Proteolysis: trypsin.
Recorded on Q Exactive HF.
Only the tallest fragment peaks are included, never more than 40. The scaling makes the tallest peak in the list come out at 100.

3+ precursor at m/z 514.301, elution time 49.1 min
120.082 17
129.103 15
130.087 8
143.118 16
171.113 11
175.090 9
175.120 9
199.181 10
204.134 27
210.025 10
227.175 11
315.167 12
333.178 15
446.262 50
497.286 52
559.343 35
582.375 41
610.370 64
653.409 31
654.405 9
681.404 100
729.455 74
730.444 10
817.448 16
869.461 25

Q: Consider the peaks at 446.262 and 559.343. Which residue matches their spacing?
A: The gap is 113.081, which matches leucine or isoleucine (L/I), residue mass 113.084.

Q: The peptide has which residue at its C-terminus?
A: That is lysine (K).

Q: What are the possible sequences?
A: RPVSGIAMGLILEGK
Confidence: near certain, 99%

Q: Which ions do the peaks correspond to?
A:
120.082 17 unassigned
129.103 15 y1-H2O
130.087 8 y1-NH3
143.118 16 int(GI-CO)
171.113 11 int(GI)
175.090 9 unassigned
175.120 9 unassigned
199.181 10 int(LI-CO)
204.134 27 y2
210.025 10 unassigned
227.175 11 int(LI)
315.167 12 y3-H2O
333.178 15 y3
446.262 50 y4
497.286 52 b5
559.343 35 y5
582.375 41 a6
610.370 64 b6
653.409 31 a7
654.405 9 unassigned
681.404 100 b7
729.455 74 y7
730.444 10 unassigned
817.448 16 unassigned
869.461 25 b9

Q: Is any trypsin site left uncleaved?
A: No missed sites.

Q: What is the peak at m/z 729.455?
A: mz=729.455; ion=y7; description=the last 7 residues (GLILEGK), charge 1+